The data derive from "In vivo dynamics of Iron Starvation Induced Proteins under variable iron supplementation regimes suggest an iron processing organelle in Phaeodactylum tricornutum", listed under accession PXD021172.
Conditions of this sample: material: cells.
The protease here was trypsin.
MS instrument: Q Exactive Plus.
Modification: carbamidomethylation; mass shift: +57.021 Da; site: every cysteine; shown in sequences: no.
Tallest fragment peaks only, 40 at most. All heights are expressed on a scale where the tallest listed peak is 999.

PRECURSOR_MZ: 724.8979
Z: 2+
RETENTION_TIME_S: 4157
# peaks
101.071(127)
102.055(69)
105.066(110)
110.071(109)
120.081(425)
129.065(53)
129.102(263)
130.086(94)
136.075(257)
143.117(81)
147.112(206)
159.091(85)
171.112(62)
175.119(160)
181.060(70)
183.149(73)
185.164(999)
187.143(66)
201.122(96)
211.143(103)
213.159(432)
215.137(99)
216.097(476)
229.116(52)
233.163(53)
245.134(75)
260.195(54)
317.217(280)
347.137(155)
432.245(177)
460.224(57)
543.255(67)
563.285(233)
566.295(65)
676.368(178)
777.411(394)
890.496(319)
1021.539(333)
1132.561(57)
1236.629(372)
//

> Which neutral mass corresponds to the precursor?
1447.781 Da, which is the difference m/z − 1.00728 multiplied by 2.

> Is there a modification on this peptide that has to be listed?
Nope.

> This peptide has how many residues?
Residue count: 13.

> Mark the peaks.
y1 (147.112); y2 (260.195); y3 (317.217); y4 (432.245); y5 (563.285); y6 (676.368); y7 (777.411); y8 (890.496); y9 (1021.539); y11 (1236.629); b2 (213.159); b10 (1132.561); y1-H2O (129.102); y1-NH3 (130.086); y10-H2O^2 (566.295); a2 (185.164); internal GL-CO (143.117); internal GL (171.112); internal LT-CO (187.143); internal LT (215.137); internal SQ (216.097); internal SQM (347.137); internal SQML (460.224); imm(Q) (101.071)

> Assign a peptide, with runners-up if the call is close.
IVSQMLTLMDGLK (confidence 99%)

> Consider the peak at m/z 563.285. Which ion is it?
The ion at m/z 563.285 is y5, corresponding to the last 5 residues (MDGLK), charge 1+.

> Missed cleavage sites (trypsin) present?
Missed sites: 0.

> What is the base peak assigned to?
m/z: 185.164 | Ion: a2 | Description: the first 2 residues (IV), charge 1+, minus CO